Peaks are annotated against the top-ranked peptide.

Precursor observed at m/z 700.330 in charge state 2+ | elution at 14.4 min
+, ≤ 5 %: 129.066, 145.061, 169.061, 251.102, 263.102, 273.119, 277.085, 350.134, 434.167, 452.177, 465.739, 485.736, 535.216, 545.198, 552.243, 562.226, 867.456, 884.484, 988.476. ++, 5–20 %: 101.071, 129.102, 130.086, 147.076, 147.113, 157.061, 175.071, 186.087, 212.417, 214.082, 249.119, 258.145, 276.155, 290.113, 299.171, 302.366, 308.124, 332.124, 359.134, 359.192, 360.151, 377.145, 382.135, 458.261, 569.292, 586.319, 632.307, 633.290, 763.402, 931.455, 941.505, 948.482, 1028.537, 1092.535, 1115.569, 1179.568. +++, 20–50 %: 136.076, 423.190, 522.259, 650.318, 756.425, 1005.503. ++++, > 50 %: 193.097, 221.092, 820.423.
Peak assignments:
- y1 +K, 147.11
- y2 +E, 276.16
- y3 +M[Oxidation], 423.19
- y4 +V, 522.26
- y5 +Q, 650.32
- y6 +I, 763.40
- y7 +G, 820.42
- y8 +Q, 948.48
- y9 +G, 1005.50
- y10 +S, 1092.54
- y11 +S, 1179.57
- b2 +GY, 221.09
- b3 +S, 308.12
- b5 +SG, 452.18
- y1-H2O, 129.10
- y1-NH3, 130.09
- y2-H2O, 258.15
- y3-CH4SO, 359.19
- y4-CH4SO, 458.26
- y5-CH4SO, 586.32
- y5-H2O, 632.31
- y5-NH3, 633.29
- y7-CH4SO, 756.43
- y8-CH4SO, 884.48
- y8-NH3, 931.46
- y8-H2O 2+, 465.74
- y9-CH4SO, 941.51
- y9-NH3, 988.48
- y10-CH4SO, 1028.54
- y11-CH4SO, 1115.57
- b3-H2O, 290.11
- b4-H2O, 377.15
- b5-H2O, 434.17
- b6-H2O, 562.23
- a2, 193.10
- SG internal, 145.06
- SS-CO internal, 147.08
- SS-H2O internal, 157.06
- SS internal, 175.07
- GQ internal, 186.09
- YS internal, 251.10
- SGQ internal, 273.12
- M[Oxidation]E internal, 277.09
- QGI internal, 299.17
- SSGQ internal, 360.15
- immonium Q, 101.07
- immonium Y, 136.08
Best match: GYSSGQGIQVM[Oxidation]EK, probability 0.99
Modifications: oxidation on M11 | Formula: C58H94N16O22S | Monoisotopic mass: 1398.6449 Da | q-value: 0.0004 | Order not shown by the fragments: G1-Y2

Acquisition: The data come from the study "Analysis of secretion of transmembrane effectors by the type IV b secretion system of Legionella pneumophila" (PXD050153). Origin (species): Legionella pneumophila. The peptides result from digestion with trypsin. Spectra from Q Exactive, fragmentation method HCD.